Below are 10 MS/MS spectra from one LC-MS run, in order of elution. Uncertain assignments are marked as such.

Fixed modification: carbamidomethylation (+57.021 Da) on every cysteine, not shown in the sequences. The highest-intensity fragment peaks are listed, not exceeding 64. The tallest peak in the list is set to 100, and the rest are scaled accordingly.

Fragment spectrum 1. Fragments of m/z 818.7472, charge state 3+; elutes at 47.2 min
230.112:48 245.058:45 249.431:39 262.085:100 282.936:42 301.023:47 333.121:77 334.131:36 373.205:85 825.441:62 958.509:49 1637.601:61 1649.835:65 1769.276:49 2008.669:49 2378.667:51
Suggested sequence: M(+15.99)NATQIEPTATLAHLQESKPEK picked at isotope +1 - 60%
Assignments: 373.205 is y3 | 958.509 is y8 | 825.441 is y15 2+ | 262.085 is b2 | 333.121 is b3 | 245.058 is b2-NH3 | 230.112 is int TQ

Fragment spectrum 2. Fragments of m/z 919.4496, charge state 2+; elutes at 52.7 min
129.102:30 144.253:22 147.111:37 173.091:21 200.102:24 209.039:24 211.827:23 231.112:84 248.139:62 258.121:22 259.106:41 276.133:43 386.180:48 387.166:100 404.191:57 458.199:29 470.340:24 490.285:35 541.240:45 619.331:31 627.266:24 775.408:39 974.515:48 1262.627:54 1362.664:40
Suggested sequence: QFQATATDAQGVETEIK picked at isotope +1 - 99%
Assignments: 147.111 is y1 | 490.285 is y4 | 619.331 is y5 | 775.408 is y7 | 974.515 is y9 | 1362.664 is y13 | 276.133 is b2 | 404.191 is b3 | 129.102 is y1-H2O | 258.121 is b2-H2O | 259.106 is b2-NH3 | 386.180 is b3-H2O | 387.166 is b3-NH3 | 458.199 is b4-NH3 | 248.139 is a2 | 173.091 is int AT | 200.102 is int QA

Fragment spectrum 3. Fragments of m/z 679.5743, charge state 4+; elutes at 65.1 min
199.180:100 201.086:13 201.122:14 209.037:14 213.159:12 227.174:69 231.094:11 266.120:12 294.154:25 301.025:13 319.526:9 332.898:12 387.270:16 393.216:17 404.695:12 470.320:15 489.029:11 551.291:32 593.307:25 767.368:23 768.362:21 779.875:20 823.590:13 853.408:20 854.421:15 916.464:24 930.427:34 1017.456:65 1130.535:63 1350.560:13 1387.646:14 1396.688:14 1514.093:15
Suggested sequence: VGHVAESQAEFYVDHQGEVEDVIR picked at isotope +2 - 90%
Assignments: 387.270 is y3 | 916.464 is y8 | 779.875 is y13 2+ | 853.408 is y14 2+ | 294.154 is b3 | 393.216 is b4 | 593.307 is b6 | 404.695 is b8 2+

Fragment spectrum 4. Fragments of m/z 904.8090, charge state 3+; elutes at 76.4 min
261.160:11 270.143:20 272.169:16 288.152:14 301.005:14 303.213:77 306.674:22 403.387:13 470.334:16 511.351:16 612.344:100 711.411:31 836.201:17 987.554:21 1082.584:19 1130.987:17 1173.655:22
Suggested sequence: SSLFNPNSGPHSSLISVYLVPPDKR picked at isotope +1 - 85%
Assignments: 303.213 is y2 | 612.344 is y5 | 306.674 is y5 2+ | 711.411 is y6 | 987.554 is y8 | 1173.655 is y10 | 288.152 is b3 | 270.143 is b3-H2O | 261.160 is int LF

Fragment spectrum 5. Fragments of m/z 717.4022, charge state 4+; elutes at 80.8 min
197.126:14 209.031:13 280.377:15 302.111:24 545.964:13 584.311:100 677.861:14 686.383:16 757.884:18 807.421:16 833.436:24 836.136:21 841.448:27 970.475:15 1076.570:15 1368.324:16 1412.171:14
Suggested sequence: SRVTELFVGSVSHDVLLHGGTTTLIVK picked at isotope +1 - 60%
Assignments: 686.383 is b6 | 833.436 is b7 | 1076.570 is b10 | 757.884 is b14 2+ | 807.421 is b15 2+

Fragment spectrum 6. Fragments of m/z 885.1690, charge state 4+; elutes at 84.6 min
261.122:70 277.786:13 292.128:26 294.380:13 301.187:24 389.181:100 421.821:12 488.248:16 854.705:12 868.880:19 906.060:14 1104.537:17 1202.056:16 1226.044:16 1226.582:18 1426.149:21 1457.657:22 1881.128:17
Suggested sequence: unknown

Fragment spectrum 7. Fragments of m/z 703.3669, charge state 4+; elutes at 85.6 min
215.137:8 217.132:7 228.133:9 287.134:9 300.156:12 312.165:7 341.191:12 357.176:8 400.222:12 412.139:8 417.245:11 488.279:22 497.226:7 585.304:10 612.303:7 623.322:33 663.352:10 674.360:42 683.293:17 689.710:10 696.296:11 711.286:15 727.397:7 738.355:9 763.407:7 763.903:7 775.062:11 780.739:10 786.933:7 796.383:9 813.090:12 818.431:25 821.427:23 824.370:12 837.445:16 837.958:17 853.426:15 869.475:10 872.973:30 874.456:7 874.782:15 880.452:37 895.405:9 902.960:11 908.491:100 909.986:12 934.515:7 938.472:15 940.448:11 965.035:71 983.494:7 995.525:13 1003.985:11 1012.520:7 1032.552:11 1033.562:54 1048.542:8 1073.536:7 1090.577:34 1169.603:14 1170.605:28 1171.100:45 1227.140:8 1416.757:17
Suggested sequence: AVGEICNHLAATRPTAVNLFWAIER picked at isotope +1 - 99%
Assignments: 417.245 is y3 | 488.279 is y4 | 674.360 is y5 | 821.427 is y6 | 934.515 is y7 | 1048.542 is y8 | 1416.757 is y12 | 786.933 is y13 2+ | 837.445 is y14 2+ | 872.973 is y15 2+ | 908.491 is y16 2+ | 965.035 is y17 2+ | 1033.562 is y18 2+ | 1090.577 is y19 2+ | 727.397 is y19 3+ | 1170.605 is y20 2+ | 780.739 is y20 3+ | 1227.140 is y21 2+ | 818.431 is y21 3+ | 880.452 is y23 3+ | 228.133 is b3 | 357.176 is b4 | 938.472 is b18 2+ | 287.134 is y2-NH3 | 400.222 is y3-NH3 | 300.156 is int GEI | 412.139 is int CNH | 1171.100 is y20 2+ M+1

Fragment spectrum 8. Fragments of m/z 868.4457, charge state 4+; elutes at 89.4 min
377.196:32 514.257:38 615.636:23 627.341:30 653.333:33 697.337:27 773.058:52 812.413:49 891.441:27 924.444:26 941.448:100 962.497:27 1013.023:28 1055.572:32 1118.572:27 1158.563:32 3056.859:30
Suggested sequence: IAAPTRPISADTTHMHQLM(+15.99)LNLVENALHAMR picked at isotope +2 - 35%; or IAAPTRPISADTTHM(+15.99)HQLMLNLVENALHAMR picked at isotope +2 - 25%
The site of the modification is ambiguous.
Assignments for the first candidate: 377.196 is y3 | 514.257 is y4 | 627.341 is y5 | 812.413 is y7 | 941.448 is y8 | 1158.563 is b21 2+ | 924.444 is y8-NH3 | 962.497 is b18-H2O 2+

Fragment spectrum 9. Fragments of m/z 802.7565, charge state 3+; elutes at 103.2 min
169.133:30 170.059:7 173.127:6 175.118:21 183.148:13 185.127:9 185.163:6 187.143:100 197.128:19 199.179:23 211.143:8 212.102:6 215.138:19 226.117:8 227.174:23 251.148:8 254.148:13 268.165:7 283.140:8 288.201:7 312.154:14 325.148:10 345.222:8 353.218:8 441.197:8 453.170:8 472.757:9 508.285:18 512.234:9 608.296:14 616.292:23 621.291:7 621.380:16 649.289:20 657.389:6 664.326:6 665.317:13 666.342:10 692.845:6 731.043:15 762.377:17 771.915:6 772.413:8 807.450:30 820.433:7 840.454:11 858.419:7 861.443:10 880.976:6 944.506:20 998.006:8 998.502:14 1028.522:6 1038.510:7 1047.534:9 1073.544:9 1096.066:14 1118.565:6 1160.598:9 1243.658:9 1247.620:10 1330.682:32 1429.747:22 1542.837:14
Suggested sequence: TLPVDEAHLVSGLEHWLYGLR picked at isotope +1 - 99%
Assignments: 175.118 is y1 | 288.201 is y2 | 345.222 is y3 | 508.285 is y4 | 621.380 is y5 | 807.450 is y6 | 944.506 is y7 | 472.757 is y7 2+ | 1073.544 is y8 | 1243.658 is y10 | 1330.682 is y11 | 1429.747 is y12 | 1542.837 is y13 | 771.915 is y13 2+ | 840.454 is y14 2+ | 998.006 is y17 2+ | 1047.534 is y18 2+ | 1096.066 is y19 2+ | 731.043 is y19 3+ | 215.138 is b2 | 197.128 is b2-H2O | 187.143 is a2 | 183.148 is int LP-CO | 211.143 is int LP | 251.148 is int HL | 312.154 is int PVD | 441.197 is int PVDE | 453.170 is int DEAH | 512.234 is int PVDEA | 649.289 is int PVDEAH | 772.413 is y13 2+ M+1 | 998.502 is y17 2+ M+1

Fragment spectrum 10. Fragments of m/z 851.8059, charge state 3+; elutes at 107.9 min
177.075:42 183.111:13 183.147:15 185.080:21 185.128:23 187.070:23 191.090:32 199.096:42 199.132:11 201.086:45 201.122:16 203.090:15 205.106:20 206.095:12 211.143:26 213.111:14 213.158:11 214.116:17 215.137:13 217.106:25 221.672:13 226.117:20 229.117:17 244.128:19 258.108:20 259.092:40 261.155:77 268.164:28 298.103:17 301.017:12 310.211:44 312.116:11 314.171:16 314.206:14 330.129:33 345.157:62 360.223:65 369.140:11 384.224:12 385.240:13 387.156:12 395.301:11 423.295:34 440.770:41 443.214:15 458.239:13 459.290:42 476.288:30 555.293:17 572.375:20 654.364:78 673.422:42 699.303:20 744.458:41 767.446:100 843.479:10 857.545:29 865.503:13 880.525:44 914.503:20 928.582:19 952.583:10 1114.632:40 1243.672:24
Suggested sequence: unidentified

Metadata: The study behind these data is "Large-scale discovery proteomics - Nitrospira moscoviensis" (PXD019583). Organism of origin: Nitrospira moscoviensis. The peptides come from proteins digested with trypsin. The spectra were recorded on Q Exactive.